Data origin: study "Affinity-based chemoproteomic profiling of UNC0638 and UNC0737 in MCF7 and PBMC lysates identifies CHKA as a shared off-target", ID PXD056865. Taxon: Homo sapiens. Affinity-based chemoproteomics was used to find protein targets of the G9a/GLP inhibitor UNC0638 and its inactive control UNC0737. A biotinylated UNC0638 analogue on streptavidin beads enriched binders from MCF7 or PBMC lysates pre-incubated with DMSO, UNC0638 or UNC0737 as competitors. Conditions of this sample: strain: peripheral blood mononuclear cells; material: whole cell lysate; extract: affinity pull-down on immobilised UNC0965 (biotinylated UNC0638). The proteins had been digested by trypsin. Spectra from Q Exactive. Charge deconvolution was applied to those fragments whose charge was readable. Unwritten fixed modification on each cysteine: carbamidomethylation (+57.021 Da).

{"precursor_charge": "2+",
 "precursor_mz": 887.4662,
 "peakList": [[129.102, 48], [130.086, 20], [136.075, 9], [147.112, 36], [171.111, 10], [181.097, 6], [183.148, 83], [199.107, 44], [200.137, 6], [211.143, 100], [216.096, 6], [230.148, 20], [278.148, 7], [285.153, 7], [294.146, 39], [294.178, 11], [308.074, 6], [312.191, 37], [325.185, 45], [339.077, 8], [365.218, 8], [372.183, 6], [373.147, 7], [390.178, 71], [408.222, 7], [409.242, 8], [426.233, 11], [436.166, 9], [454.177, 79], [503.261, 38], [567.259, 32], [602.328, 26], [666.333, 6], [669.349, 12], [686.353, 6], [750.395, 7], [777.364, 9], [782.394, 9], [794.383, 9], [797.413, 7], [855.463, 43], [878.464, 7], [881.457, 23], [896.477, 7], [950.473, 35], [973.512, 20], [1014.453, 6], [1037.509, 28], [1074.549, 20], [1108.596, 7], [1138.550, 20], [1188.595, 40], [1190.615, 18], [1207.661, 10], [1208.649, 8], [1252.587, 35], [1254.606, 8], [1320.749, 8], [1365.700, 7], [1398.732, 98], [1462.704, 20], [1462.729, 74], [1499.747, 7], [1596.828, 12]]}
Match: IPTPLNTSGVQVICM[+15.9949]K
ID confidence: firm
Modifications: oxidation on M15
Elemental formula: C76H132N20O24S2
Bonds covered: 14 of 15
Measured neutral mass: 1772.918 Da
Residues the ladder does not order: I1-P2
Explained peaks: 129.102 (y1-H2O); 130.086 (y1-NH3); 147.112 (y1); 171.111 (int(PT-CO)); 181.097 (int(PT-H2O)); 183.148 (a2); 199.107 (int(PT)); 211.143 (b2); 216.096 (int(NT)); 230.148 (y2-CH4SO); 285.153 (int(GVQ)); 294.146 (y2); 294.178 (b3-H2O); 312.191 (b3); 325.185 (int(PLN)); 372.183 (int(SGVQ)); 390.178 (y3-CH4SO); 409.242 (b4); 426.233 (int(TPLN)); 436.166 (y3-H2O); 454.177 (y3); 503.261 (y4-CH4SO); 567.259 (y4); 602.328 (y5-CH4SO); 666.333 (y5); 750.395 (y14-CH4SO++); 777.364 (y6-NH3); 782.394 (y14++); 794.383 (y6); 855.463 (precursor-CH4SO++); 878.464 (precursor-H2O++); 881.457 (b9); 950.473 (y8); 973.512 (y9-CH4SO); 1037.509 (y9); 1074.549 (y10-CH4SO); 1108.596 (b11); 1138.550 (y10); 1188.595 (y11-CH4SO); 1207.661 (b12); 1252.587 (y11); 1320.749 (b13); 1398.732 (y13-CH4SO); 1462.729 (y13); 1596.828 (y15-CH4SO)